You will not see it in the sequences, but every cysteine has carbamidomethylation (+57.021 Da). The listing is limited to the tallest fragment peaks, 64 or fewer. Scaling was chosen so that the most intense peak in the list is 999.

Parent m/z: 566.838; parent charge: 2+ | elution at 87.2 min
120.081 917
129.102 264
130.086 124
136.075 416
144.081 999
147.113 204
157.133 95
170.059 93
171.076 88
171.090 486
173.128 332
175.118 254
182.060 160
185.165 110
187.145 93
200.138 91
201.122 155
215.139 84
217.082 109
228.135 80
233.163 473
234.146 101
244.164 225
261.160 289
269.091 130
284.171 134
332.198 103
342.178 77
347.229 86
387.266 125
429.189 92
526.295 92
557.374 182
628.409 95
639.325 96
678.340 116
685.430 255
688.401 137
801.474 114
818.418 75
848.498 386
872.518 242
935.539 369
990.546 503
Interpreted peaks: 147.113: y1, 234.146: y2, 347.229: y3, 688.401: y6, 801.474: y7, 872.518: y8, 261.160: b2, 332.198: b3, 129.102: y1-H2O, 130.086: y1-NH3, 233.163: a2, 342.178: int. QNV, 120.081: F immonium
Candidates:
1) LFAIQNVISK [confident]
Calculated mass: 1131.6652 Da
Matched intensity: 32%
Backbone bonds with an ion: 6 of 9
Taxon: Rattus norvegicus

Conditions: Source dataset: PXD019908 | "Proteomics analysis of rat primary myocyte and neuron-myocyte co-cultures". Source organism: Rattus norvegicus. enzyme=trypsin. The peptides were measured on Q Exactive.